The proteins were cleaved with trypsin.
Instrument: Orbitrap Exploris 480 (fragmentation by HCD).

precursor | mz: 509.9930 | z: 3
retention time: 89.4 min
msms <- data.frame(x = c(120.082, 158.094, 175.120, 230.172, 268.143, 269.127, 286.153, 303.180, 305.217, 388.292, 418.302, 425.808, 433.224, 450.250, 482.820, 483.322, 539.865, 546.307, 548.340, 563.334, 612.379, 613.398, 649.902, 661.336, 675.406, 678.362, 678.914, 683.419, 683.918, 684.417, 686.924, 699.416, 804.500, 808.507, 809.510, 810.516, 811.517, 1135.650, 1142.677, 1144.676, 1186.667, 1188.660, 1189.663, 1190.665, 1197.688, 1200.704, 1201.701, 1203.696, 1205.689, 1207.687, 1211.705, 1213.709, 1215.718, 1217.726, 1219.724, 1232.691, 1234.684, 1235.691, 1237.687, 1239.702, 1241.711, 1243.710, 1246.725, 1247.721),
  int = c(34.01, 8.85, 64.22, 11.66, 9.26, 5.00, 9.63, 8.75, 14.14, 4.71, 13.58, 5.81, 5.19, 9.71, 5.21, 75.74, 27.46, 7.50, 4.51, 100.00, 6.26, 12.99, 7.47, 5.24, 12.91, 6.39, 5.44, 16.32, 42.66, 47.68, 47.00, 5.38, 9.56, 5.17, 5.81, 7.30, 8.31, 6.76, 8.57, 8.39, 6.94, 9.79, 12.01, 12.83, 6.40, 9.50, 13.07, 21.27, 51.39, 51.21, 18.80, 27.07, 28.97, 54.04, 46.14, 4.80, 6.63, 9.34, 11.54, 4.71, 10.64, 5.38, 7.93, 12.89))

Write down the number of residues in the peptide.
A total of 7 residues.

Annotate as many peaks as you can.
563.334,y4
483.322,b3^2+
175.120,y1
120.082,F immonium
539.865,b4^2+
305.217,whole tag
418.302,b1
613.398,b5^2+
450.250,y3
286.153,y2-NH3
158.094,y1-NH3
303.180,y2
546.307,y4-NH3
678.362,y5
425.808,b2^2+
661.336,y5-NH3
433.224,y3-NH3

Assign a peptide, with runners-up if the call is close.
* (+304.21)-LK(+304.21)DLFQR 0.99

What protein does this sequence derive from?
Huntingtin-interacting protein 1 (Hip1, Q8VD75), residues 269 to 275.

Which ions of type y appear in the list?
y1, y2, y3, y4 and y5.

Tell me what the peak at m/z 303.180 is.
m/z: 303.180 | Ion: y2 | Description: the last 2 residues (QR), charge 1+